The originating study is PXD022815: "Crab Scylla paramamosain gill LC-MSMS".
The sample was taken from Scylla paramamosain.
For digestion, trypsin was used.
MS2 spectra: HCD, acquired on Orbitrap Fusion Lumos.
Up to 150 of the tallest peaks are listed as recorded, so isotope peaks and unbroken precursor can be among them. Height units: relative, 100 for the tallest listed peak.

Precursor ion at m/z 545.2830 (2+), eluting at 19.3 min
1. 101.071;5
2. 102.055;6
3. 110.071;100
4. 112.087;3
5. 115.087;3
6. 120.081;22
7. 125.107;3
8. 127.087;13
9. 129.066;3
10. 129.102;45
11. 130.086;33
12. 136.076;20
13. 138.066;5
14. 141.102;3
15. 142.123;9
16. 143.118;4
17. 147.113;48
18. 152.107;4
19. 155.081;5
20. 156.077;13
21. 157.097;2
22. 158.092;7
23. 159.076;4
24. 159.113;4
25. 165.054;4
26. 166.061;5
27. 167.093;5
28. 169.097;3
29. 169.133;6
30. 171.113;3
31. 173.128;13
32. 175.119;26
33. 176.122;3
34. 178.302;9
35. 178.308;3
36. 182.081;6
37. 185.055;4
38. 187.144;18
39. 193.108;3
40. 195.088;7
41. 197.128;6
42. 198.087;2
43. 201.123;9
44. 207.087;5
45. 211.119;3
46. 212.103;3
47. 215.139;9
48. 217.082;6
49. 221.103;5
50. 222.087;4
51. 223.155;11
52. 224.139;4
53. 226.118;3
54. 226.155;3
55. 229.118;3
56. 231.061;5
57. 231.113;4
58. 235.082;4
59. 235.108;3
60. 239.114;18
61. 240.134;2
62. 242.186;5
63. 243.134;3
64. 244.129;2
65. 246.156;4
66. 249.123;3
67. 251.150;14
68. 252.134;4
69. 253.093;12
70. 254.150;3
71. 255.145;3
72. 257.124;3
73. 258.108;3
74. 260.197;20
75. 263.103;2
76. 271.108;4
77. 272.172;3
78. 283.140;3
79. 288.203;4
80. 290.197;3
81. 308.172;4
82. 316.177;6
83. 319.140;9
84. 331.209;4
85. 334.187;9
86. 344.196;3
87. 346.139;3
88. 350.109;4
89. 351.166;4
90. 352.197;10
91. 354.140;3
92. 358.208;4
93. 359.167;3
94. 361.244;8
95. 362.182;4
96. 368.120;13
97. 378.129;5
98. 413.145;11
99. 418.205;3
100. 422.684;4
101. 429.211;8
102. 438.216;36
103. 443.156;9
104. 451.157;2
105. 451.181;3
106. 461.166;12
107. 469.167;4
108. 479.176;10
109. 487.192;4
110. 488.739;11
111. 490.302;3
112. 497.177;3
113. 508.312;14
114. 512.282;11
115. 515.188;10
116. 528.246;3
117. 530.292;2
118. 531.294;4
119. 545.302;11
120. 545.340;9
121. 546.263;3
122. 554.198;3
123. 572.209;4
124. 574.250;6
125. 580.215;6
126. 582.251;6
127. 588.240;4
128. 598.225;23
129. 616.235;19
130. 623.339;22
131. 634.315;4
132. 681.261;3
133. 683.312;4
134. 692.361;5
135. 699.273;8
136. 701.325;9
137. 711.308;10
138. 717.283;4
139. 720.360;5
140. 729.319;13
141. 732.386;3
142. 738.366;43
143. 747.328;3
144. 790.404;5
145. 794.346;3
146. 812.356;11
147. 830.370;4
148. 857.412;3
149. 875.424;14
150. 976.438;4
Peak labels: y1 +K = 147.113 | y2 +L = 260.197 | y3 +T = 361.244 | y4 +F = 508.312 | y5 +D = 623.339 | y6 +N(deam) = 738.366 | y7 +H = 875.424 | y7^2 = 438.216 | y8^2 +T = 488.739 | b2 +LT = 215.139 | b3 +H = 352.197 | b5 +N(deam)D = 582.251 | b6 +F = 729.319 | b7 +T = 830.370 | y1-H2O = 129.102 | y1-NH3 = 130.086 | y2-H2O = 242.186 | y4-H2O = 490.302 | y6-H2O = 720.360 | y7-H2O = 857.412 | y7-H2O^2 = 429.211 | b2-H2O = 197.128 | b3-H2O = 334.187 | b6-H2O = 711.308 | b7-H2O = 812.356 | a2 = 187.144 | a6 = 701.325 | internal-TH-CO = 211.119 | internal-TH-H2O = 221.103 | internal-N(deam)D = 231.061 | internal-FT-H2O = 231.113 | internal-DF-CO = 235.108 | internal-TH = 239.114 | internal-FT = 249.123 | internal-HN(deam) = 253.093 | internal-DF = 263.103 | internal-THN(deam) = 354.140 | internal-HN(deam)D = 368.120 | internal-N(deam)DF = 378.129 | internal-THN(deam)D = 469.167 | internal-N(deam)DFT = 479.176 | internal-HN(deam)DF = 515.188 | H immonium = 110.071 | F immonium = 120.081
Match: LTHN(deam)DFTLK (99%)
Mods: deamidation on N4 | Chemical formula: C49H76N12O16 | Precursor mass error: +1.1 ppm | Matched intensity: 53% | Cleavages seen: 8 of 8 | Taxon: Scylla paramamosain